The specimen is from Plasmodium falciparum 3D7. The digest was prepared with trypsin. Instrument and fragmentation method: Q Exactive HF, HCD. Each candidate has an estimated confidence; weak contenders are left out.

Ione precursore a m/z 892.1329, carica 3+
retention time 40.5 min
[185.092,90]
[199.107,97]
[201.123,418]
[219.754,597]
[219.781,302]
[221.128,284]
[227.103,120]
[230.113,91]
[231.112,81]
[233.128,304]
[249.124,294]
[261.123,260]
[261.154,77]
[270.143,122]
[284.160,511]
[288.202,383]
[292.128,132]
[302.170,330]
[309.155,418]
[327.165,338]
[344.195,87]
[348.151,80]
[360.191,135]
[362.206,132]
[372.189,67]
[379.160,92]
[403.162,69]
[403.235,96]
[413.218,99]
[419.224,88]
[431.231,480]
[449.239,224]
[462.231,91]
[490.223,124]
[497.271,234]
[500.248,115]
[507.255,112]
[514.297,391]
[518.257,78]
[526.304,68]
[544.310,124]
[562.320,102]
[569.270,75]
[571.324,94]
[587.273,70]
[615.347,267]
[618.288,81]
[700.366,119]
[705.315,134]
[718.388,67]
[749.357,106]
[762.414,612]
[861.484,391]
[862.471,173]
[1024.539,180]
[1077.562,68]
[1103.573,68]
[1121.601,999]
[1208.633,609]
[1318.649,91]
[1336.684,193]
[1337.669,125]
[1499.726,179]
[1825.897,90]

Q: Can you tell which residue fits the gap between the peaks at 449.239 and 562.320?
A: A gap of 113.081 fits leucine or isoleucine (L/I), residue mass 113.084.

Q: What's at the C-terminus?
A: Arginine [R].

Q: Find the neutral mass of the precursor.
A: The expression (m/z − 1.00728) × 3 evaluates to 2673.377 Da.

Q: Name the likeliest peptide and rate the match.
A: SITFISSIPTQYQSPYVFTPEIR
Match probability: 0.99

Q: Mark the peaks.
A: {"y9": 1121.601, "y6": 762.414, "y10": 1208.633, "b3-H2O": 284.160, "b4-H2O": 431.231, "b2": 201.123, "PTQ-H2O internal": 309.155, "y4": 514.297, "y7": 861.484, "y2": 288.202, "PTQ internal": 327.165, "b3": 302.170, "PY-CO internal": 233.128, "TF internal": 249.124, "TF-CO internal": 221.128, "y5": 615.347, "PY internal": 261.123, "y4-NH3": 497.271, "b4": 449.239, "y11": 1336.684, "y8": 1024.539, "y12": 1499.726, "PYV internal": 360.191, "PTQYQS internal": 705.315, "QY internal": 292.128, "ITF internal": 362.206, "b5-H2O": 544.310, "PE internal": 227.103, "b5": 562.320, "PT internal": 199.107, "YQS internal": 379.160, "TQ internal": 230.113, "SP internal": 185.092, "y15": 1825.897, "ITF-H2O internal": 344.195, "PTQYQ internal": 618.288, "TF-H2O internal": 231.112, "y9-H2O": 1103.573, "b7-H2O": 718.388}

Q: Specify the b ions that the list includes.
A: b2, b3, b4 and b5.

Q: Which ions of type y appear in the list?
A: y2, y4, y5, y6, y7, y8, y9, y10, y11, y12 and y15.

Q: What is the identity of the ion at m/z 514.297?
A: m/z 514.297 is assigned as y4, that is, the last 4 residues (PEIR), charge 1+.

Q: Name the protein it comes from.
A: Erythrocyte membrane-associated antigen (PF3D7_0703500, Q8IC35), residues 1674 to 1696.